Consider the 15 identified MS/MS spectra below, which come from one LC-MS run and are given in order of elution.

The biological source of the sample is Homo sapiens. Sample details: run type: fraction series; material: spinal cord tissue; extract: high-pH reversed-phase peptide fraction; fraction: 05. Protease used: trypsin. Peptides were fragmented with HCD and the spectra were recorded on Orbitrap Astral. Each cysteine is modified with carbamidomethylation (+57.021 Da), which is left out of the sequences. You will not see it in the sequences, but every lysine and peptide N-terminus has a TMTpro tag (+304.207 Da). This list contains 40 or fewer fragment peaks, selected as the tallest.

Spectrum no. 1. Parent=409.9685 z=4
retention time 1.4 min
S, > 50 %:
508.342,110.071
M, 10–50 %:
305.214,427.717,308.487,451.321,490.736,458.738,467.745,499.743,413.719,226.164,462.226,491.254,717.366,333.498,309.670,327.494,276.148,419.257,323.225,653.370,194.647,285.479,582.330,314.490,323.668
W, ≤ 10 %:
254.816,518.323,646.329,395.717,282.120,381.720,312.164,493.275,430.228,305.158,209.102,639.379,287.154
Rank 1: M(ox)GHAHSGMGK
Match confidence: 95%
Other candidates: n/a
Chemical formula: C56[13C]14H115N17[15N]4O19S2
Calculated monoisotopic mass: 1635.8471 Da
Share of listed intensity explained: 65%
Measured neutral mass: 1635.845 Da
Peaks accounted for:
* 110.071 = H immonium
* 209.102 = int. HA
* 226.164 = y1++
* 282.120 = int. HSG
* 285.479 = b5+++
* 305.214 = intact tag
* 314.490 = b6+++
* 323.668 = b3++
* 333.498 = b7+++
* 427.717 = b5++
* 451.321 = y1+
* 462.226 = b6-H2O++
* 490.736 = b7-H2O++
* 499.743 = b7++
* 508.342 = y2+
* 582.330 = b3-CH4SO+
* 639.379 = y3+
* 646.329 = b3+
* 653.370 = b4-CH4SO+
* 717.366 = b4+

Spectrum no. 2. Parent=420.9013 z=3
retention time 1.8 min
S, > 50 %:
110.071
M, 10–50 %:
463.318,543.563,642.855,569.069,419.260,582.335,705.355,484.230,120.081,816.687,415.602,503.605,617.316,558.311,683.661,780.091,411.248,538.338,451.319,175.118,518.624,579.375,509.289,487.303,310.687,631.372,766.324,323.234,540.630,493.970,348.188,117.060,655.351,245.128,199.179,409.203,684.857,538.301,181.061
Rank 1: NFHFVHR
Match confidence: 98%
Other candidates: n/a
Chemical formula: C53[13C]7H86N16[15N]2O12
Calculated monoisotopic mass: 1259.6848 Da
Share of listed intensity explained: 29%
Measured neutral mass: 1259.682 Da
Peaks accounted for:
* 110.071 = H immonium
* 120.081 = F immonium
* 175.118 = y1+
* 348.188 = y5++
* 411.248 = y3+
* 419.260 = b1+
* 538.338 = a2+
* 558.311 = y4+

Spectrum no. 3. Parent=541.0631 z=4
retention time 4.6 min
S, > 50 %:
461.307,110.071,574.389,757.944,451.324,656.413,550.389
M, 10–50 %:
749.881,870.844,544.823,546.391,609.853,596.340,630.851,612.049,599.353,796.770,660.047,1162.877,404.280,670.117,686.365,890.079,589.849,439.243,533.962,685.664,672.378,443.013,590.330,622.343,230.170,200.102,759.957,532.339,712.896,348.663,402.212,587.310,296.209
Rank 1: VGLQAQPM(ox)HSELVK
Match confidence: 99%
Other candidates: n/a
Chemical formula: C83[13C]14H163N21[15N]4O27S
Calculated monoisotopic mass: 2160.2222 Da
Share of listed intensity explained: 42%
Measured neutral mass: 2160.223 Da
Peaks accounted for:
* 110.071 = H immonium
* 200.102 = int. QA
* 404.280 = b1+
* 451.324 = y1+
* 461.307 = b2+
* 546.391 = a3+
* 550.389 = y2+
* 574.389 = b3+
* 622.343 = y8-NH3++
* 630.851 = y8++
* 686.365 = y9-NH3++
* 749.881 = b11++

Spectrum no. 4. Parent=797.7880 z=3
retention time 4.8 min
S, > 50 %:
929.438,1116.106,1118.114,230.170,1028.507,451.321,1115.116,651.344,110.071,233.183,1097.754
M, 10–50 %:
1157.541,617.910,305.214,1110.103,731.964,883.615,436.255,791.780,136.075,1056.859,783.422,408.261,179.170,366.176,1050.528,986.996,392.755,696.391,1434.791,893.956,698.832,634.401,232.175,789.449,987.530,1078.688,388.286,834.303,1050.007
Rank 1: MTNYDVEHTIKK
Match confidence: 99%
Other candidates: n/a
Chemical formula: C88[13C]21H178N20[15N]6O30S
Calculated monoisotopic mass: 2390.3450 Da
Share of listed intensity explained: 48%
Measured neutral mass: 2390.342 Da
Peaks accounted for:
* 110.071 = H immonium
* 136.075 = Y immonium
* 305.214 = intact tag
* 366.176 = int. VEH
* 408.261 = a1+
* 436.255 = b1+
* 451.321 = y1+
* 617.910 = y5++
* 651.344 = b3+
* 731.964 = y7++
* 791.780 = precursor-H2O+++
* 883.615 = y2+
* 929.438 = b5+
* 1028.507 = b6+
* 1097.754 = y4+
* 1157.541 = b7+

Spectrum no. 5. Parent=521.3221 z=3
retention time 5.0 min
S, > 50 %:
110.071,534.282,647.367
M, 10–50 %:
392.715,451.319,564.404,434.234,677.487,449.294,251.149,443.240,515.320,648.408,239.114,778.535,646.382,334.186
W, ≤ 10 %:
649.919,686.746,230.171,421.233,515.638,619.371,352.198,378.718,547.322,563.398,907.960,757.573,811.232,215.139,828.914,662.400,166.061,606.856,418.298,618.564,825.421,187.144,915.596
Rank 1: NDIHTLLK
Match confidence: 99%
Other candidates: n/a
Chemical formula: C58[13C]14H122N14[15N]4O19
Calculated monoisotopic mass: 1560.9485 Da
Share of listed intensity explained: 79%
Measured neutral mass: 1560.944 Da
Peaks accounted for:
* 110.071 = H immonium
* 187.144 = int. TL-CO
* 215.139 = int. TL
* 239.114 = int. HT
* 251.149 = int. IH
* 334.186 = int. IHT-H2O
* 352.198 = int. IHT
* 392.715 = b4++
* 434.234 = b5-H2O++
* 443.240 = b5++
* 449.294 = y5-H2O++
* 451.319 = y1+
* 515.320 = precursor-H2O+++
* 534.282 = b2+
* 547.322 = b7-H2O++
* 564.404 = y2+
* 619.371 = a3+
* 647.367 = b3+
* 677.487 = y3+
* 778.535 = y4+
* 915.596 = y5+

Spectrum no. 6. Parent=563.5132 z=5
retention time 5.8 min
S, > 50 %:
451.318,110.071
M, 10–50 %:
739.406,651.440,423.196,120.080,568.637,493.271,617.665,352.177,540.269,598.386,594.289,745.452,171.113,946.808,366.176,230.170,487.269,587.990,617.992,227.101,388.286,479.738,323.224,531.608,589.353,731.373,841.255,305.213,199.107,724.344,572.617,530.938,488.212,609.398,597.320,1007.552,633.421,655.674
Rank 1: CEHNLSKPEFNPTSIK
Match confidence: 99%
Other candidates: n/a
Chemical formula: C106[13C]21H204N26[15N]6O36S
Calculated monoisotopic mass: 2812.5363 Da
Share of listed intensity explained: 62%
Measured neutral mass: 2812.530 Da
Peaks accounted for:
* 110.071 = H immonium
* 120.080 = F immonium
* 171.113 = int. PT-CO
* 199.107 = int. PT
* 227.101 = int. PE
* 305.213 = intact tag
* 366.176 = b3++
* 423.196 = b4++
* 451.318 = y1+
* 479.738 = b5++
* 488.212 = int. PEFN
* 493.271 = b7+++
* 568.637 = b9+++
* 594.289 = b2+
* 617.665 = b10+++
* 633.421 = y3-H2O+
* 651.440 = y3+
* 655.674 = b11+++
* 739.406 = b7++

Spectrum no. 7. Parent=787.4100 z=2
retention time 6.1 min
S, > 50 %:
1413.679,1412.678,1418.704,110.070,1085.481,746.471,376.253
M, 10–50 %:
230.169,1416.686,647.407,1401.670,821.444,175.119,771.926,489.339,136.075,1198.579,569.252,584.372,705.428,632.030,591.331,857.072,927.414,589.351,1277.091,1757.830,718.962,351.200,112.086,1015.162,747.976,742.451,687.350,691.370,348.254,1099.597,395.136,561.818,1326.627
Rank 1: AITGVVCYACR
Match confidence: 99%
Other candidates: n/a
Chemical formula: C61[13C]7H113N17[15N]2O19S2
Calculated monoisotopic mass: 1572.8077 Da
Share of listed intensity explained: 32%
Measured neutral mass: 1572.805 Da
Peaks accounted for:
* 112.086 = R-NH3 immonium
* 136.075 = Y immonium
* 175.119 = y1+
* 348.254 = a1+
* 376.253 = b1+
* 489.339 = b2+
* 569.252 = y4+
* 647.407 = b4+
* 746.471 = b5+
* 927.414 = y7+
* 1085.481 = y9+
* 1198.579 = y10+

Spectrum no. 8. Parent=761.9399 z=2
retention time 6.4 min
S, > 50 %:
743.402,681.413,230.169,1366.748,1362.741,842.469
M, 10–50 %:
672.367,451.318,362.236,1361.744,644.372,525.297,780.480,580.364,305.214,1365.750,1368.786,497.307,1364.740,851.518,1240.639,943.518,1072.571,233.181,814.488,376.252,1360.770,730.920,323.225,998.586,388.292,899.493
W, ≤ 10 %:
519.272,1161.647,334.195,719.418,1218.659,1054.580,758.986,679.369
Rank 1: GYFAVTEK
Match confidence: 99%
Other candidates: n/a
Chemical formula: C59[13C]14H113N11[15N]4O19
Calculated monoisotopic mass: 1521.8688 Da
Share of listed intensity explained: 57%
Measured neutral mass: 1521.865 Da
Peaks accounted for:
* 305.214 = intact tag
* 362.236 = b1+
* 451.318 = y1+
* 497.307 = a2+
* 525.297 = b2+
* 580.364 = y2+
* 644.372 = a3+
* 672.367 = b3+
* 681.413 = y3+
* 743.402 = b4+
* 780.480 = y4+
* 842.469 = b5+
* 851.518 = y5+
* 943.518 = b6+
* 998.586 = y6+
* 1072.571 = b7+
* 1161.647 = y7+

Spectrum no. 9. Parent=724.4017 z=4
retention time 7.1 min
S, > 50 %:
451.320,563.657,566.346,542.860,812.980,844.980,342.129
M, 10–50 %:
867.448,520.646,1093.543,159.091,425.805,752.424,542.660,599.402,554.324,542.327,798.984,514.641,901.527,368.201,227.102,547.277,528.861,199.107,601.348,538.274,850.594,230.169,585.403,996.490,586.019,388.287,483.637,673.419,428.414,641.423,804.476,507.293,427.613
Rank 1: IKPHLM(ox)SQELPEDWDK
Match confidence: 99%
Other candidates: n/a
Chemical formula: C112[13C]21H211N25[15N]6O37S
Calculated monoisotopic mass: 2893.5830 Da
Share of listed intensity explained: 70%
Measured neutral mass: 2893.578 Da
Peaks accounted for:
* 159.091 = W immonium
* 199.107 = int. PE-CO
* 227.102 = int. PE
* 342.129 = int. PED
* 368.201 = y3-NH3++
* 425.805 = b2++
* 451.320 = y1+
* 520.646 = b8+++
* 538.274 = y6-H2O++
* 542.860 = b4++
* 547.277 = y6++
* 563.657 = b9+++
* 566.346 = y2+
* 599.402 = b5++
* 601.348 = b10+++
* 752.424 = y3+
* 844.980 = b9++
* 850.594 = b2+
* 867.448 = y4+
* 901.527 = b10++
* 996.490 = y5+
* 1093.543 = y6+

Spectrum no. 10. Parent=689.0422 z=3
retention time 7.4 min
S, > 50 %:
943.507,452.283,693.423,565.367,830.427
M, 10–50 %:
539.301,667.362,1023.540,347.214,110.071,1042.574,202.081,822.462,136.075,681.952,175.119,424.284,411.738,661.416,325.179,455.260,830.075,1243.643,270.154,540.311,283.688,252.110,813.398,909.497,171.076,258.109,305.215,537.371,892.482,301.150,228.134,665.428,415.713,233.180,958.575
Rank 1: FLQESNVLYQHNLR
Match confidence: 99%
Other candidates: n/a
Chemical formula: C87[13C]7H146N24[15N]2O26
Calculated monoisotopic mass: 2064.1077 Da
Share of listed intensity explained: 82%
Measured neutral mass: 2064.105 Da
Peaks accounted for:
* 110.071 = H immonium
* 136.075 = Y immonium
* 175.119 = y1+
* 202.081 = int. SN
* 228.134 = int. NL
* 252.110 = int. HN
* 258.109 = int. QE
* 270.154 = y4++
* 301.150 = int. SNV
* 305.215 = intact tag
* 415.713 = y6++
* 424.284 = a1+
* 452.283 = b1+
* 537.371 = a2+
* 539.301 = y4+
* 565.367 = b2+
* 665.428 = a3+
* 667.362 = y5+
* 693.423 = b3+
* 813.398 = y6-NH3+
* 822.462 = b4+
* 830.427 = y6+
* 892.482 = b5-NH3+
* 909.497 = b5+
* 943.507 = y7+
* 1023.540 = b6+
* 1042.574 = y8+
* 1243.643 = y10+

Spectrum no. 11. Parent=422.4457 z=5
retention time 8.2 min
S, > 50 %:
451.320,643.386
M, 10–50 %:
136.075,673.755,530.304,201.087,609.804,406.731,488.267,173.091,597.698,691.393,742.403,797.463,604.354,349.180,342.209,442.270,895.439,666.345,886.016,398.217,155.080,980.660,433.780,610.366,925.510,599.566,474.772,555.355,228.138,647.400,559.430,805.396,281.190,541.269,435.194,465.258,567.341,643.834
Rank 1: HLQEYQDLLNVK
Match confidence: 99%
Other candidates: n/a
Chemical formula: C83[13C]14H156N20[15N]4O27
Calculated monoisotopic mass: 2107.1923 Da
Share of listed intensity explained: 37%
Measured neutral mass: 2107.192 Da
Peaks accounted for:
* 136.075 = Y immonium
* 342.209 = b3++
* 398.217 = b4-NH3++
* 406.731 = b4++
* 442.270 = b1+
* 451.320 = y1+
* 488.267 = b5++
* 555.355 = b2+
* 567.341 = y7++
* 609.804 = b7++
* 647.400 = y3-NH3+
* 666.345 = b8++

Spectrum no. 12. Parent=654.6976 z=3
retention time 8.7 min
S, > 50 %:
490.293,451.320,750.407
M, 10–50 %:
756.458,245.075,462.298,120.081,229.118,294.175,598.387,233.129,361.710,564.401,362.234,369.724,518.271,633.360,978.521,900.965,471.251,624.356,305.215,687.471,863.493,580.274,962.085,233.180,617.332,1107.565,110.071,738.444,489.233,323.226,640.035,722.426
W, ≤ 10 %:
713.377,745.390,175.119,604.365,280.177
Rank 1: GQPYIDEVGTFK
Match confidence: 99%
Other candidates: n/a
Chemical formula: C78[13C]14H142N16[15N]4O26
Calculated monoisotopic mass: 1961.0755 Da
Share of listed intensity explained: 63%
Measured neutral mass: 1961.071 Da
Peaks accounted for:
* 120.081 = F immonium
* 229.118 = int. ID
* 245.075 = int. DE
* 305.215 = intact tag
* 362.234 = b1+
* 369.724 = y4-H2O++
* 451.320 = y1+
* 462.298 = a2+
* 489.233 = int. PYID
* 490.293 = b2+
* 598.387 = y2+
* 738.444 = y4-H2O+
* 750.407 = b4+
* 756.458 = y4+
* 863.493 = b5+
* 978.521 = b6+
* 1107.565 = b7+

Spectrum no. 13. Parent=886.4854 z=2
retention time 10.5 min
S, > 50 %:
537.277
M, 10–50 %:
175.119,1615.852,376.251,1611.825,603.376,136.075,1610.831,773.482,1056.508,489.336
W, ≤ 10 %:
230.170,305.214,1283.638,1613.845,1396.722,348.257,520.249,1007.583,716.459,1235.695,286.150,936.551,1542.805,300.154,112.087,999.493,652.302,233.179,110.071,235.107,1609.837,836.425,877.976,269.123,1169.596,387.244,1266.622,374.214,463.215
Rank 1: ALNLGYALDYAQR
Match confidence: 99%
Other candidates: n/a
Chemical formula: C74[13C]7H127N19[15N]2O23
Calculated monoisotopic mass: 1770.9589 Da
Share of listed intensity explained: 75%
Measured neutral mass: 1770.956 Da
Peaks accounted for:
* 112.087 = R-NH3 immonium
* 136.075 = Y immonium
* 175.119 = y1+
* 235.107 = int. YA
* 286.150 = y2-NH3+
* 300.154 = int. ALD
* 305.214 = intact tag
* 348.257 = a1+
* 374.214 = y3+
* 376.251 = b1+
* 463.215 = int. YALD
* 489.336 = b2+
* 520.249 = y4-NH3+
* 537.277 = y4+
* 603.376 = b3+
* 652.302 = y5+
* 716.459 = b4+
* 773.482 = b5+
* 836.425 = y7+
* 877.976 = precursor-NH3++
* 936.551 = b6+
* 999.493 = y8+
* 1007.583 = b7+
* 1056.508 = y9+
* 1169.596 = y10+
* 1235.695 = b9+
* 1266.622 = y11-NH3+
* 1283.638 = y11+
* 1396.722 = y12+

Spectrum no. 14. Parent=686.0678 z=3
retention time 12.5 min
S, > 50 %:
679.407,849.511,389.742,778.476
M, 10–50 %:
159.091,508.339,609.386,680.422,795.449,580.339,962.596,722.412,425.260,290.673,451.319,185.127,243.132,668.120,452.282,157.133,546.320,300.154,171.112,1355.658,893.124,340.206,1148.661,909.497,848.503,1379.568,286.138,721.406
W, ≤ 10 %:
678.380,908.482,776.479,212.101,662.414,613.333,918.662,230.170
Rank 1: FQVVAIEGLDATGK
Match confidence: 99%
Other candidates: n/a
Chemical formula: C81[13C]14H156N18[15N]4O27
Calculated monoisotopic mass: 2055.1861 Da
Share of listed intensity explained: 63%
Measured neutral mass: 2055.182 Da
Peaks accounted for:
* 157.133 = int. AI-CO
* 171.112 = int. VA
* 185.127 = int. AI
* 243.132 = int. IE
* 286.138 = int. GLD
* 300.154 = int. IEG
* 451.319 = y1+
* 452.282 = b1+
* 508.339 = y2+
* 580.339 = b2+
* 609.386 = y3+
* 662.414 = y4-H2O+
* 679.407 = b3+
* 680.422 = y4+
* 778.476 = b4+
* 795.449 = y5+
* 849.511 = b5+
* 962.596 = b6+
* 1148.661 = b8+

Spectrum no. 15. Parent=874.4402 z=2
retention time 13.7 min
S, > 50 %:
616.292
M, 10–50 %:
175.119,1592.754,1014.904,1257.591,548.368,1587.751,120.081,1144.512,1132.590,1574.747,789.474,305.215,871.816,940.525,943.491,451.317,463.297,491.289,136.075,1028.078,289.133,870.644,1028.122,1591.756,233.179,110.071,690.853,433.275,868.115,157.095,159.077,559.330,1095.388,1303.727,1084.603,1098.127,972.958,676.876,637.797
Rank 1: WLGGAVEDYFMR
Match confidence: 90%
Other candidates: n/a
Chemical formula: C75[13C]7H119N17[15N]2O21S
Calculated monoisotopic mass: 1746.8724 Da
Share of listed intensity explained: 41%
Measured neutral mass: 1746.866 Da
Peaks accounted for:
* 120.081 = F immonium
* 136.075 = Y immonium
* 175.119 = y1+
* 289.133 = y2-NH3+
* 305.215 = intact tag
* 463.297 = a1+
* 491.289 = b1+
* 616.292 = y4+
* 1132.590 = b8+
* 1144.512 = y10+
* 1257.591 = y11+